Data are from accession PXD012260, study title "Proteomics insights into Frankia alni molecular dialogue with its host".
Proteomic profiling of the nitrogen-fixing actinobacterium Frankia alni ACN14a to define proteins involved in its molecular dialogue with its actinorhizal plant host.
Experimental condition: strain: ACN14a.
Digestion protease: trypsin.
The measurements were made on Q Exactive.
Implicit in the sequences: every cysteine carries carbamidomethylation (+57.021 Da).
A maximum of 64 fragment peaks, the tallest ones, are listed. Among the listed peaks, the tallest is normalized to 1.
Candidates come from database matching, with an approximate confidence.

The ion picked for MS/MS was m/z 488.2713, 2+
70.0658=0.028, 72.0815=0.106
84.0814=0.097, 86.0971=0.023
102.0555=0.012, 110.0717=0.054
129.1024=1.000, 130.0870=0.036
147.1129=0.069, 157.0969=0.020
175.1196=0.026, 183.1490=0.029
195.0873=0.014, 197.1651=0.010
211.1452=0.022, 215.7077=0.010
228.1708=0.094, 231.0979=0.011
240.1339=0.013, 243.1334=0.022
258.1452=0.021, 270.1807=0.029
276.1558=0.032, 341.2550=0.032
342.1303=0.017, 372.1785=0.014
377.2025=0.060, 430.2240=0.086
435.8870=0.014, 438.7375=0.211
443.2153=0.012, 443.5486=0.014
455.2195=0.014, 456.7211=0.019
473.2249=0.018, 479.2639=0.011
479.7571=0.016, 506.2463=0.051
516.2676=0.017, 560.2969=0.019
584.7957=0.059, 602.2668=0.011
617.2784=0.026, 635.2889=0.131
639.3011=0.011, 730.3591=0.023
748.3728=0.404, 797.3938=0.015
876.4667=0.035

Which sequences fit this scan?
VKIEETEK
Posterior probability: 99%
Next best: none close

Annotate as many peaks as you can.
72.08  imm(V)
84.08  imm(K-NH3)
86.10  imm(L/I)
102.06  imm(E)
129.10  y1-H2O
130.09  y1-NH3
147.11  y1
211.15  b2-NH3
228.17  b2
231.10  internal-ET
243.13  internal-IE
258.15  y2-H2O
276.16  y2
341.26  b3
372.18  internal-IEE
377.20  y3
430.22  y7-NH3++
438.74  y7++
473.22  internal-IEET
479.26  precursor-H2O++
479.76  precursor-NH3++
506.25  y4
617.28  y5-H2O
635.29  y5
730.36  y6-H2O
748.37  y6
876.47  y7

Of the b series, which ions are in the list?
b2 and b3.

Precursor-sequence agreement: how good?
With a calculated m/z of 488.2715, the error comes to -0.4 ppm.

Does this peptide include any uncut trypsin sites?
Uncut after K2; total 1.